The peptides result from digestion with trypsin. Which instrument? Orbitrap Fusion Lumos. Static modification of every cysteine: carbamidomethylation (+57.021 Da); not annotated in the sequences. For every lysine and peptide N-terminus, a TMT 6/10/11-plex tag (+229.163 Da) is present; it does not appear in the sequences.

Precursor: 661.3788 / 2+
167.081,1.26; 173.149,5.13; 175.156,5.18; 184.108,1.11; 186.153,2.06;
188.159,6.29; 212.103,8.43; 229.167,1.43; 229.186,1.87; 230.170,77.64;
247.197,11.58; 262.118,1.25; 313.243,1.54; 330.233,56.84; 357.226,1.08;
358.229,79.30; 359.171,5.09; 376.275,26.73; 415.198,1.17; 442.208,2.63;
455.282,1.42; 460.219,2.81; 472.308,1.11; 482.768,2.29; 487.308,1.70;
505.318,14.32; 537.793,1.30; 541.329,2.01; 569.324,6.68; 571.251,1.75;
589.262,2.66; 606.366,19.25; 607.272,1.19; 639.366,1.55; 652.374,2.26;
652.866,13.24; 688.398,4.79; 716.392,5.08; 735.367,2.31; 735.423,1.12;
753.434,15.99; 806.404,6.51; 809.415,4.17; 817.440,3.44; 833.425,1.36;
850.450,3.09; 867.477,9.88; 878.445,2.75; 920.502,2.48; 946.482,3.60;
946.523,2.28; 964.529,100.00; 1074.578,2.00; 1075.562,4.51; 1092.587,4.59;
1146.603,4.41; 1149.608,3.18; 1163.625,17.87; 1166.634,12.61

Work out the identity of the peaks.
376.28 = y1 +K; 505.32 = y2 +E; 606.37 = y3 +T; 753.43 = y4 +F; 867.48 = y5 +N; 964.53 = y6 +P; 482.77 = y6^2; 358.23 = b1 +Q; 455.28 = b2 +P; 569.32 = b3 +N; 716.39 = b4 +F; 817.44 = b5 +T; 946.48 = b6 +E; 487.31 = y2-H2O; 735.42 = y4-H2O; 850.45 = y5-NH3; 946.52 = y6-H2O; 330.23 = a1; 541.33 = a3; 688.40 = a4; 652.37 = prec-H2O^2; 652.87 = prec-NH3^2; 184.11 = int. PN-CO; 212.10 = int. PN; 262.12 = int. NF; 359.17 = int. PNF; 460.22 = int. PNFT; 589.26 = int. PNFTE; 230.17 = tag ion

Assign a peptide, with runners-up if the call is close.
QPNFTEK
Probability correct: 99%
Could also be: -

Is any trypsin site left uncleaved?
None present.

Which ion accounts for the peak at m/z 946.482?
The ion b6 gives the peak at m/z 946.482; it corresponds to the first 6 residues (QPNFTE), charge 1+.

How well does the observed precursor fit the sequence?
Error -1.0 ppm vs. calculated m/z 661.3794.

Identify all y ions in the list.
y1, y2, y3, y4, y5 and y6.